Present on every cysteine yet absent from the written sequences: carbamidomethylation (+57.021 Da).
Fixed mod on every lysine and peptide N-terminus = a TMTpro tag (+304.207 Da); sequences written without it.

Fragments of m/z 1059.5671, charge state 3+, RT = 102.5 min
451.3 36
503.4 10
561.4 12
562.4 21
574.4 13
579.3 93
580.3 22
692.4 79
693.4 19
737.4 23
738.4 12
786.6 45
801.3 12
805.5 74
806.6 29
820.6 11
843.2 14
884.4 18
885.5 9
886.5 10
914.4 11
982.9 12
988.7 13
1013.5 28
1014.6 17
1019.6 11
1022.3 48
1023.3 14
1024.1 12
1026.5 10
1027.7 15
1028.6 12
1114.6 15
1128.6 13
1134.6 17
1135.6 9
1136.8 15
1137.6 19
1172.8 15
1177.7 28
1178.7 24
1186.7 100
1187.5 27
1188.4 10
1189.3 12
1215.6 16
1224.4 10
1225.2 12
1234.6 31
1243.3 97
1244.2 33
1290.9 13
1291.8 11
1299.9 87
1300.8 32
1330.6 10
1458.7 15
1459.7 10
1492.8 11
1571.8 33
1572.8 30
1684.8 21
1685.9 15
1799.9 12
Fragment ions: 451.3 -> y1 | 579.3 -> y2 | 692.4 -> y3 | 805.5 -> y4 | 1019.6 -> y6 | 1134.6 -> y7 | 1492.8 -> y10 | 503.4 -> b2 | 574.4 -> b3 | 737.4 -> b4 | 884.4 -> b5 | 1013.5 -> b6 | 1114.6 -> b7 | 1215.6 -> b8 | 1330.6 -> b9 | 1458.7 -> b10 | 1571.8 -> b11 | 786.6 -> b11^2+ | 1684.8 -> b12 | 843.2 -> b12^2+ | 1799.9 -> b13 | 1022.3 -> b15^2+ | 1186.7 -> b18^2+ | 1243.3 -> b19^2+ | 1299.9 -> b20^2+ | 561.4 -> y2-H2O | 562.4 -> y2-NH3 | 886.5 -> y5-H2O | 1177.7 -> b18-H2O^2+ | 580.3 -> y2 13C | 693.4 -> y3 13C | 738.4 -> b4 13C | 806.6 -> y4 13C | 885.5 -> b5 13C | 1014.6 -> b6 13C | 1135.6 -> y7 13C | 1459.7 -> b10 13C | 1572.8 -> b11 13C | 1685.9 -> b12 13C
Top candidate: VVAYFETTDQILDNEDDVLIQK 99%
Modifications: only the fixed ones | Monoisotopic mass: 3175.6786 Da | Bonds covered: 18 of 21 | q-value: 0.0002 | Source protein: DENN domain-containing protein 5B (DENND5B, Q6ZUT9) | Location: 1158-1179 | Order not fixed by the main ion series: V1-V2, N14-E15, D17-V18

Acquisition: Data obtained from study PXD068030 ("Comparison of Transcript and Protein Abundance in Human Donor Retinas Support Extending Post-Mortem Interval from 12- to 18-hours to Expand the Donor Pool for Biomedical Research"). The sample analysed here came from Homo sapiens. Recorded for this sample: material: retina (macular punch inferior to fovea); mixed in multiplex: post-mortem interval 12 h and 18 h, 7 donors; fraction: high pH fraction 24% acetonitrile. Proteins were proteolysed with trypsin. Spectra were acquired by CID fragmentation; the instrument was Orbitrap Eclipse. Low-resolution MS/MS; allow 0.5 m/z on fragment masses.